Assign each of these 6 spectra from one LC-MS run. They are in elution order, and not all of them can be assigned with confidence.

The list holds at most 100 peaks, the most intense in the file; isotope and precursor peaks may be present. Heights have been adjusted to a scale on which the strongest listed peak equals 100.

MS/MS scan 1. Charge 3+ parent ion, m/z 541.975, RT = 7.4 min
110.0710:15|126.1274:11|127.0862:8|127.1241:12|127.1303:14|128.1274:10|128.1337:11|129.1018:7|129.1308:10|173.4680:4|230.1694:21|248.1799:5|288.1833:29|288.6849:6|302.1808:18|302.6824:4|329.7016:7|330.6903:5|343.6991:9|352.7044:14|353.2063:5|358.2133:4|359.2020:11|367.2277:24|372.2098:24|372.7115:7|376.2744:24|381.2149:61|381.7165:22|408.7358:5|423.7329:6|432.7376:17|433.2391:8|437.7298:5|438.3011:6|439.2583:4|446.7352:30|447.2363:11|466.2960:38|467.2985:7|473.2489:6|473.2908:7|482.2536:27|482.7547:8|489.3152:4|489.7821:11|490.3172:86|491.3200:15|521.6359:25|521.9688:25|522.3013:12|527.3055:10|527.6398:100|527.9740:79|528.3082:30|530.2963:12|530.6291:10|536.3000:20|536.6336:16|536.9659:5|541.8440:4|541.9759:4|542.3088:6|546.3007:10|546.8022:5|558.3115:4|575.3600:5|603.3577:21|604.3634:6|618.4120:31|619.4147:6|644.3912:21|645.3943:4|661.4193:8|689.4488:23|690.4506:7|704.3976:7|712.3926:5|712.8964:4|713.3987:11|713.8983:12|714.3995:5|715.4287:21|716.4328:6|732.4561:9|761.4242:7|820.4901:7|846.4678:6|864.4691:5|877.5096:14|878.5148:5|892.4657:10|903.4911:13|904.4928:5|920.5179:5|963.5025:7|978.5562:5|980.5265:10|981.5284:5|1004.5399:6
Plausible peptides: not identified
Neutral mass: 1622.903 Da

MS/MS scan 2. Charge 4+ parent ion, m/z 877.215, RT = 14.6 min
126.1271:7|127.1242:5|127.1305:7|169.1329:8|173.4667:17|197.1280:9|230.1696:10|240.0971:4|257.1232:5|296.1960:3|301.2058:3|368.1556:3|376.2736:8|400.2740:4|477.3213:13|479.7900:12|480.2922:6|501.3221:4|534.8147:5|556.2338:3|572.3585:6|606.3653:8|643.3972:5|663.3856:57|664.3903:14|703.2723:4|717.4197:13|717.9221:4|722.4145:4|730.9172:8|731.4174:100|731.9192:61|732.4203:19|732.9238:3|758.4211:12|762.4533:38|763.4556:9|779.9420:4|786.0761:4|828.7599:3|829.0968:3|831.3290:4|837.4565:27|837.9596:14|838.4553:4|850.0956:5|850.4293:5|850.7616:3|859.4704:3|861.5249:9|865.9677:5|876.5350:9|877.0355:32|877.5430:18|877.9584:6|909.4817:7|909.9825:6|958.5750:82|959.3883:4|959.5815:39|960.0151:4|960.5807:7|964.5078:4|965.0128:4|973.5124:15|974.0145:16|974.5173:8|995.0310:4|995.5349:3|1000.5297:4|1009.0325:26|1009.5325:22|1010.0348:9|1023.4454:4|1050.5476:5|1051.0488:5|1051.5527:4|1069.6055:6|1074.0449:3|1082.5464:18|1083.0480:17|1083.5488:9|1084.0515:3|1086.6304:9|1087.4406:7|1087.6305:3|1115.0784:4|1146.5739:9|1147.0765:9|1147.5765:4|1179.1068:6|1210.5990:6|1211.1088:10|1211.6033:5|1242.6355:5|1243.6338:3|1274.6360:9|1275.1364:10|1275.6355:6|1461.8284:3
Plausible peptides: not identified
Neutral mass: 3504.831 Da

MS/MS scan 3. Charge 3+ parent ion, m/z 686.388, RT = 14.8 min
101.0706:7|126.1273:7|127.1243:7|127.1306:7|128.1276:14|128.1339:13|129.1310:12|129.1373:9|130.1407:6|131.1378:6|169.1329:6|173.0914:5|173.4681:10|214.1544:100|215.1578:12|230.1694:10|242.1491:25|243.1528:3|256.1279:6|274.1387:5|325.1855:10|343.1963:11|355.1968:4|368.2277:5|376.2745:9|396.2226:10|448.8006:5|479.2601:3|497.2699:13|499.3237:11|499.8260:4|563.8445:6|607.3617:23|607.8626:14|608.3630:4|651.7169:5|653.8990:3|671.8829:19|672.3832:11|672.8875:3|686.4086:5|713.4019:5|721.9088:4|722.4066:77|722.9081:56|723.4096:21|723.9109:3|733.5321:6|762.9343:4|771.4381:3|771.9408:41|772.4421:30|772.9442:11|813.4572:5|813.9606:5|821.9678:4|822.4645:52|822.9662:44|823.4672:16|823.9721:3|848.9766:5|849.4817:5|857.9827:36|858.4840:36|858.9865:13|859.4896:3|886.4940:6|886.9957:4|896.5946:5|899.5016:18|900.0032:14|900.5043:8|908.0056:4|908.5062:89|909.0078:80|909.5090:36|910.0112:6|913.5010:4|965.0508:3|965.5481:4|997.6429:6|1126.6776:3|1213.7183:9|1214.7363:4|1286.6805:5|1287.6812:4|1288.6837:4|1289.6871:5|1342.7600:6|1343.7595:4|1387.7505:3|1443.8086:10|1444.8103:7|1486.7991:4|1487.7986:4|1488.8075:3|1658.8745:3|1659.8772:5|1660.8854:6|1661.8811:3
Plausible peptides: no reliable match
Neutral mass: 2056.142 Da

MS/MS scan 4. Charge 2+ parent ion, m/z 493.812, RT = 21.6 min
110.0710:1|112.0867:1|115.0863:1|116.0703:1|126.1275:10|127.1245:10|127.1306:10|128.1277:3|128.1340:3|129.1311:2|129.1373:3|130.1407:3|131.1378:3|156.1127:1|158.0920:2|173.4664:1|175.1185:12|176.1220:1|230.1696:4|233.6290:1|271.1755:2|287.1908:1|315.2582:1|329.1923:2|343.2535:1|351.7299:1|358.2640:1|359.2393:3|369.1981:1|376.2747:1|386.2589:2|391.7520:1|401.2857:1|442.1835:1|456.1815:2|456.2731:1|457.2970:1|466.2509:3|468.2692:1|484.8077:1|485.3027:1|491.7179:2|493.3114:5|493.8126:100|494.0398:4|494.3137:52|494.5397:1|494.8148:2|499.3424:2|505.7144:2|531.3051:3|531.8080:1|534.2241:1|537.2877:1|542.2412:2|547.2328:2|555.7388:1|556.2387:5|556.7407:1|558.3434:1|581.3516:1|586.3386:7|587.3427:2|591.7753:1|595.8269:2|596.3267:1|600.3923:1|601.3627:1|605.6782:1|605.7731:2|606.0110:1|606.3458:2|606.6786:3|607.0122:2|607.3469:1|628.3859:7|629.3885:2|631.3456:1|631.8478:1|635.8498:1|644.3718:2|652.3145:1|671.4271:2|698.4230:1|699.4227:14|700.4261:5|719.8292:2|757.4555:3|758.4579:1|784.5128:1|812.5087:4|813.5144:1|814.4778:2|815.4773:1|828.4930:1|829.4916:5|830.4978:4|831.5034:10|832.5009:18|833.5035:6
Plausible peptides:
1. (tmt)-GVLEALR - fairly confident, 85%
2. something unlisted - doubtful, 15%
Theoretical neutral mass: 985.6123 Da | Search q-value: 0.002 | Neutral mass: 985.609 Da
Fragment ions:
112.0867: imm R-NH3
126.1275: reporter ion
127.1245: reporter ion
127.1306: reporter ion
128.1277: reporter ion
128.1340: reporter ion
129.1311: reporter ion
129.1373: reporter ion
130.1407: reporter ion
131.1378: reporter ion
158.0920: y(1)-NH3
175.1185: y(1)
176.1220: y(1) isotope
230.1696: tag ion
271.1755: y(2)-NH3
287.1908: b(1)
358.2640: a(2)
359.2393: y(3)
386.2589: b(2)
484.8077: precursor-H2O++
485.3027: precursor-NH3++
493.8126: precursor++
494.3137: precursor++ isotope
494.8148: precursor++ 2nd isotope
499.3424: b(3)
600.3923: a(4)
601.3627: y(5)
628.3859: b(4)
629.3885: b(4) isotope
671.4271: a(5)
699.4227: b(5)
700.4261: b(5) isotope
784.5128: a(6)
812.5087: b(6)
813.5144: b(6) isotope

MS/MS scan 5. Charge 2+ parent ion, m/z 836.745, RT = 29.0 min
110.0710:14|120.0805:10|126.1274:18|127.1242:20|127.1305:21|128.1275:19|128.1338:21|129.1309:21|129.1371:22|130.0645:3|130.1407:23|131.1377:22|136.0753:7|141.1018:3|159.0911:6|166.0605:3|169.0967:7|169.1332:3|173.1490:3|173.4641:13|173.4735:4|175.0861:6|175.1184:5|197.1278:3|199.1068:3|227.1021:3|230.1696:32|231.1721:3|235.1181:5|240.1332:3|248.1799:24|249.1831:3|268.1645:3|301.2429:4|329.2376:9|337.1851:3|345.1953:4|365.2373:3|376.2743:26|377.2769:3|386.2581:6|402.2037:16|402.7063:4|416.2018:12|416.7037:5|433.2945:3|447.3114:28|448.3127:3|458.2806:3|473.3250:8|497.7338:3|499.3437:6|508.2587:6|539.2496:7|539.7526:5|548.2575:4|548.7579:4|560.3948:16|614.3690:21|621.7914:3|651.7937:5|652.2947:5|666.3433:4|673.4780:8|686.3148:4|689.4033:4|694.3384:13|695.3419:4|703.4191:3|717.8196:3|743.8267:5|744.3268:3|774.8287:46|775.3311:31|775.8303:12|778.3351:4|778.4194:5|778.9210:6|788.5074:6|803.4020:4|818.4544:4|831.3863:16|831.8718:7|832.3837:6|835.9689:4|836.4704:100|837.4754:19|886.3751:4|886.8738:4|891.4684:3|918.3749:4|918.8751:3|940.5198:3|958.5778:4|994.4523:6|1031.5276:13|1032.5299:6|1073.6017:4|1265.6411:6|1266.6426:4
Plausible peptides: unidentified
Neutral mass: 1671.475 Da

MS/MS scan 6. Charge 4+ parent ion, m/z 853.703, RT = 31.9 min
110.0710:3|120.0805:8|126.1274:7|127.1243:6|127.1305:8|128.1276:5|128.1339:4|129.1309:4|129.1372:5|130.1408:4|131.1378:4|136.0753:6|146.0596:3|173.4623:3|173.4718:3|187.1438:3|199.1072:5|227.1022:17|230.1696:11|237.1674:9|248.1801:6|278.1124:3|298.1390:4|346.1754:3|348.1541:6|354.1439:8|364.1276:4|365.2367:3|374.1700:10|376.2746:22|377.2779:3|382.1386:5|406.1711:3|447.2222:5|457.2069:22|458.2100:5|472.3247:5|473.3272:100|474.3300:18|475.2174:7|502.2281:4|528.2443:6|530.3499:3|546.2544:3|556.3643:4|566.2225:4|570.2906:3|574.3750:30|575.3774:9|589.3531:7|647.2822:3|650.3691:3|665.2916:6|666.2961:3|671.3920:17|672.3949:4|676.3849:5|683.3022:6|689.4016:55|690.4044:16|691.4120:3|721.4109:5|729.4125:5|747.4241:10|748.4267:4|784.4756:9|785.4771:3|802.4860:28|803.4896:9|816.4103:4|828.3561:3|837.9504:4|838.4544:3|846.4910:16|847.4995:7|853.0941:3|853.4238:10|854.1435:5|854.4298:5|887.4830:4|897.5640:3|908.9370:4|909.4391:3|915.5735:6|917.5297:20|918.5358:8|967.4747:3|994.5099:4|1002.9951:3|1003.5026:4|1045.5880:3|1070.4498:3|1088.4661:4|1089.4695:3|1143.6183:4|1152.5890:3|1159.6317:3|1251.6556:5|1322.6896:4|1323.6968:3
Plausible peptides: none found
Neutral mass: 3410.783 Da

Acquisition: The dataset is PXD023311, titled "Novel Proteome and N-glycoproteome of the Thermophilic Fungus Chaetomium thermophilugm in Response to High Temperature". Source species: Thermochaetoides thermophila. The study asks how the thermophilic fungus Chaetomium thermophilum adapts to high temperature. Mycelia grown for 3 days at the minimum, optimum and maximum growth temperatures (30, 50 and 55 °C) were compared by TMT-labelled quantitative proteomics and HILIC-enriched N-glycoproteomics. The sample: strain: CGMCC 3.17990; material: mycelium; medium: CCM medium; time: 3 days growth; temperature: 30, 50 and 55 °C mixed in one TMT set; fraction: 14. The proteins underwent trypsin digestion. Peptides were fragmented with HCD and the spectra were recorded on Q Exactive Plus.